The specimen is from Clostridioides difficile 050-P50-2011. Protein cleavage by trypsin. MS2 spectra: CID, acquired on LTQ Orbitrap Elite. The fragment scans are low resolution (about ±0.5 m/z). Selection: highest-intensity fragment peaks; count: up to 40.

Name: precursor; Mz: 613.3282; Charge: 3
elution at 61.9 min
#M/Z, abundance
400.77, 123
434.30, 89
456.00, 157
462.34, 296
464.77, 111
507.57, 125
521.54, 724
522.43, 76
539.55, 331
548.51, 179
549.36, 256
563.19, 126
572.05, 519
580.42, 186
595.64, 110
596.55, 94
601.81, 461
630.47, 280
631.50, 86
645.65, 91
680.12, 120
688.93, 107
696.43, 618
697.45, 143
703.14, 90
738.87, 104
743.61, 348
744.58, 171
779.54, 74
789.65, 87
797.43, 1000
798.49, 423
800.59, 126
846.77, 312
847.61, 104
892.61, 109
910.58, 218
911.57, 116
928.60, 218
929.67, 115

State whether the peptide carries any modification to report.
No, nothing to report.

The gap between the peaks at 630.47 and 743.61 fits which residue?
The spacing comes out at 113.14. That corresponds to leucine or isoleucine (L/I), residue mass 113.08.

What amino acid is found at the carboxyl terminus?
Lysine [K].

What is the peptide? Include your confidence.
KYVAPAIGQLTFDATDK (confidence 0.99)

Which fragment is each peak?
400.77 is b8^2, 434.30 is y4, 456.00 is y8^2 or b9-H2O^2, 462.34 is b4, 464.77 is b9^2, 521.54 is b10^2, 548.51 is y10^2, 549.36 is y5, 572.05 is b11^2, 630.47 is b6, 631.50 is b6 13C, 645.65 is b12^2, 688.93 is y13^2, 696.43 is y6, 697.45 is y6 13C, 703.14 is b13^2, 743.61 is b7, 744.58 is b7 13C, 779.54 is y7-H2O, 797.43 is y7, 798.49 is y7 13C, 800.59 is b8, 846.77 is b16^2, 910.58 is y8, 911.57 is y8 13C, 928.60 is b9, 929.67 is b9 13C

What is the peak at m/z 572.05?
At m/z 572.05 the ion is b11^2, which denotes the first 11 residues (KYVAPAIGQLT), charge 2+.